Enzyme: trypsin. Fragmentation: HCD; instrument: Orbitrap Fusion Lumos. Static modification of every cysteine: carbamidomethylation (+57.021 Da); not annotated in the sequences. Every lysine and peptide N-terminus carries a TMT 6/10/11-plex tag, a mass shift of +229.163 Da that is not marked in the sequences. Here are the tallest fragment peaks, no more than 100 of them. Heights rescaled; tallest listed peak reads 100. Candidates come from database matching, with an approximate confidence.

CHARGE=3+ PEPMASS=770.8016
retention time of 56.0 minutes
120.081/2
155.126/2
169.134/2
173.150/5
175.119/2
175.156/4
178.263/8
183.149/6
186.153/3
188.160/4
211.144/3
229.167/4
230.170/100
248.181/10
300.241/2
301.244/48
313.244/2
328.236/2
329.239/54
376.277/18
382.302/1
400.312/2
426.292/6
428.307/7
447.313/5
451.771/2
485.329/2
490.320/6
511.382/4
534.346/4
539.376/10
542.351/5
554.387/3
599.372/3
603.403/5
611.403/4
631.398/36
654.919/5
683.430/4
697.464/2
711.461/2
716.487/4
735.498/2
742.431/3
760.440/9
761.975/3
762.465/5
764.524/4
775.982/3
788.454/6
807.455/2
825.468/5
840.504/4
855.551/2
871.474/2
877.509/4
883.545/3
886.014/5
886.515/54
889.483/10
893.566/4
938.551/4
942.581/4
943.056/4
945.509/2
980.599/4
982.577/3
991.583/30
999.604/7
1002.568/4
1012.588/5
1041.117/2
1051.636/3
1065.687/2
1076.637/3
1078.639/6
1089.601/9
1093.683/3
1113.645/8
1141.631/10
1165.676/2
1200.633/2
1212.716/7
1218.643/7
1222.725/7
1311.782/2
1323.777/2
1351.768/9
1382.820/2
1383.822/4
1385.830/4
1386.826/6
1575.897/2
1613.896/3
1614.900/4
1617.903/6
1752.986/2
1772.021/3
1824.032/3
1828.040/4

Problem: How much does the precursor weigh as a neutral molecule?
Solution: It is 2309.383 Da, since (m/z − 1.00728) × 3 gives that value.

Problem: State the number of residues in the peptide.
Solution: 15 amino acid residues.

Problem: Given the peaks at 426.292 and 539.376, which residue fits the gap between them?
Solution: Gap 113.084: leucine or isoleucine (L/I), residue mass 113.084.

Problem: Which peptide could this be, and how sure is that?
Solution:
  VPIPVKESIEEPSAK, 0.99

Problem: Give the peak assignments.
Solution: int. PI-CO (183.149), int. PI (211.144), whole tag (230.170), a1 (301.244), b1 (329.239), y1 (376.277), b2 (426.292), y2 (447.313), a3 (511.382), y3 (534.346), b3 (539.376), int. PVK (554.387), b7(2+) (611.403), y4 (631.398), b8(2+) (654.919), int. PVKE (683.430), b9(2+) (711.461), b5 (735.498), y5-H2O (742.431), y5 (760.440), int. PIPVK (764.524), b10(2+) (775.982), y10(2+) (788.454), b11(2+) (840.504), y6-H2O (871.474), y12-H2O(2+) (877.509), int. PVKESI (883.545), y12(2+) (886.515), y6 (889.483), int. PIPVKE (893.566), y13(2+) (943.056), y14-H2O(2+) (982.577), y14(2+) (991.583), y7 (1002.568), y8 (1089.601), y9-H2O (1200.633), y9 (1218.643), y10 (1575.897), y12 (1772.021)

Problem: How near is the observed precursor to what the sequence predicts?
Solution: Error +0.6 ppm vs. calculated m/z 770.8011.

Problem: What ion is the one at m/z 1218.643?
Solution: The peak at m/z 1218.643 belongs to y9, i.e. the last 9 residues (ESIEEPSAK), charge 1+.

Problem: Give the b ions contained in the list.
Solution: b1, b2, b3, b5, b7, b8, b9, b10 and b11.